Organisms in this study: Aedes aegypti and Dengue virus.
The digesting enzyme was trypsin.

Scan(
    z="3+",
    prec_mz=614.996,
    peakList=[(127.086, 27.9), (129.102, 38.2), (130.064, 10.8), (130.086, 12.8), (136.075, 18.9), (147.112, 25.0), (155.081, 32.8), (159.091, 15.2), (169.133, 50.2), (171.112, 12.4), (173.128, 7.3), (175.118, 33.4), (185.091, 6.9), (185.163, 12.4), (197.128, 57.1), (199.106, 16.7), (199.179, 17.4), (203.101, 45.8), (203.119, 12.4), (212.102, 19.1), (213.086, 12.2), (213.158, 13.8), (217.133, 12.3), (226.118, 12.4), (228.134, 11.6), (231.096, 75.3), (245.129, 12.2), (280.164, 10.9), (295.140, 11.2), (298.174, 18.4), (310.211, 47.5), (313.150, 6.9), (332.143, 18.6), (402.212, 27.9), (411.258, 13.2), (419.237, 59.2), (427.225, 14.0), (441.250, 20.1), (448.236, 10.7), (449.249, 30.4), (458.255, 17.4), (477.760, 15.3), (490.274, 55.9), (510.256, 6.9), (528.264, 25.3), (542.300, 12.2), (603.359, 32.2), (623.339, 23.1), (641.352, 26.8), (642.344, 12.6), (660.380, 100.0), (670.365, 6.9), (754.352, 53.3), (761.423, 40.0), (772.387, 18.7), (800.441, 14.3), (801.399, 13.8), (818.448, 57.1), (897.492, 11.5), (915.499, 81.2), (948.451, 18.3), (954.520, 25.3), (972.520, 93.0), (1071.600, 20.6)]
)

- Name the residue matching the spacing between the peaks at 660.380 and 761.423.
  gap=101.043; residue=threonine (T); residue mass=101.048

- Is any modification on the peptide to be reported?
  No, nothing to report.

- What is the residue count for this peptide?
  The peptide has 18 residues.

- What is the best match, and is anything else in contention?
  TETPVIMVGPGTGLAPFR
Conf.: 99%

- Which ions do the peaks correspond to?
  int(GP-CO) (127.086) | int(GP) (155.081) | int(PV-CO) (169.133) | int(GL) (171.112) | y1+ (175.118) | int(VI-CO) (185.163) | int(PV) (197.128) | int(TP) (199.106) | a2+ (203.101) | int(GPG) (212.102) | b2-H2O+ (213.086) | int(VI) (213.158) | b2+ (231.096) | int(IM) (245.129) | int(TPV-H2O) (280.164) | int(TPV) (298.174) | int(PVI) (310.211) | int(GPGT) (313.150) | b3+ (332.143) | y3-NH3+ (402.212) | int(TPVI) (411.258) | y3+ (419.237) | int(PVIM) (441.250) | y9-H2O++ (449.249) | y9++ (458.255) | y10-H2O++ (477.760) | y4+ (490.274) | b5-H2O+ (510.256) | b5+ (528.264) | y5+ (603.359) | b6-H2O+ (623.339) | b6+ (641.352) | y6+ (660.380) | y7+ (761.423) | b7+ (772.387) | y8-H2O+ (800.441) | y8+ (818.448) | y9-H2O+ (897.492) | y9+ (915.499) | y10-H2O+ (954.520) | y10+ (972.520)